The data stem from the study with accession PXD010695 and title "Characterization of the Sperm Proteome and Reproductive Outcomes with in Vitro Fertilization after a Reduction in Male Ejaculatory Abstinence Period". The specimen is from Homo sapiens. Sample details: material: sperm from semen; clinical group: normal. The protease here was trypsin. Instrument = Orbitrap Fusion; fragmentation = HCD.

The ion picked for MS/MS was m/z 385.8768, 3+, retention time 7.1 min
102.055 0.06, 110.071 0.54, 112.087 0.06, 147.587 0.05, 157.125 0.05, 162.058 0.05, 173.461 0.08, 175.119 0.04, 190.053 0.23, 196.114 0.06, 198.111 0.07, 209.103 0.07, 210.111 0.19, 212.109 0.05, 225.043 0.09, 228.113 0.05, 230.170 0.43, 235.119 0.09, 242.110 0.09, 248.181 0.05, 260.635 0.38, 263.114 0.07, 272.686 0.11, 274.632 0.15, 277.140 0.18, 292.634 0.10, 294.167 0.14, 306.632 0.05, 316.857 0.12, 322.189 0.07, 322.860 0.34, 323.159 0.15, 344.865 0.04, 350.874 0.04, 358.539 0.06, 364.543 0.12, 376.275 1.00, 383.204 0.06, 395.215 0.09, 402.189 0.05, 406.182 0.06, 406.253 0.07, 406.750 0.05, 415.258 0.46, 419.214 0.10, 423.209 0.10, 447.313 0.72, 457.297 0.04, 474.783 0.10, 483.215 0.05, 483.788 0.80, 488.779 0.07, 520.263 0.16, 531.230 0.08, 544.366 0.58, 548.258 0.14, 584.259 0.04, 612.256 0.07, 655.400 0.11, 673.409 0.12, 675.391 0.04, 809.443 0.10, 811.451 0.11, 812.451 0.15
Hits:
#1 (ac)-M(ox)HREPAK(tmt) (99%)
Modifications: acetylation on the N-terminus, oxidation on M1 and a TMT 6/10/11-plex tag on K7
Error: +1.4 ppm
From protein: ADP/ATP translocase 4 (SLC25A31, Q9H0C2)
Protein's organism: Homo sapiens
Precursor neutral mass: 1154.609 Da
Residues the ladder does not order: none
Ion assignments:
102.055 0.06 <imm E>, 110.071 0.54 <imm H>, 112.087 0.06 <imm R-NH3>, 147.587 0.05 <none>, 157.125 0.05 <none>, 162.058 0.05 <a1>, 173.461 0.08 <none>, 175.119 0.04 <none>, 190.053 0.23 <b1>, 196.114 0.06 <none>, 198.111 0.07 <none>, 209.103 0.07 <none>, 210.111 0.19 <none>, 212.109 0.05 <none>, 225.043 0.09 <none>, 228.113 0.05 <none>, 230.170 0.43 <whole tag>, 235.119 0.09 <none>, 242.110 0.09 <b3²⁺>, 248.181 0.05 <none>, 260.635 0.38 <none>, 263.114 0.07 <b2-CH4SO>, 272.686 0.11 <y3²⁺>, 274.632 0.15 <none>, 277.140 0.18 <none>, 292.634 0.10 <none>, 294.167 0.14 <internal HR>, 306.632 0.05 <b4²⁺>, 316.857 0.12 <none>, 322.189 0.07 <none>, 322.860 0.34 <y6³⁺>, 323.159 0.15 <none>, 344.865 0.04 <none>, 350.874 0.04 <none>, 358.539 0.06 <none>, 364.543 0.12 <prec-CH4SO³⁺>, 376.275 1.00 <y1>, 383.204 0.06 <internal REP>, 395.215 0.09 <none>, 402.189 0.05 <none>, 406.182 0.06 <none>, 406.253 0.07 <y5-H2O²⁺>, 406.750 0.05 <y5-NH3²⁺>, 415.258 0.46 <y5²⁺>, 419.214 0.10 <b3-CH4SO>, 423.209 0.10 <internal HRE>, 447.313 0.72 <y2>, 457.297 0.04 <none>, 474.783 0.10 <y6-H2O²⁺>, 483.215 0.05 <b3>, 483.788 0.80 <y6²⁺>, 488.779 0.07 <none>, 520.263 0.16 <internal HREP>, 531.230 0.08 <none>, 544.366 0.58 <y3>, 548.258 0.14 <b4-CH4SO>, 584.259 0.04 <a4>, 612.256 0.07 <b4>, 655.400 0.11 <y4-H2O>, 673.409 0.12 <y4>, 675.391 0.04 <none>, 809.443 0.10 <none>, 811.451 0.11 <none>, 812.451 0.15 <none>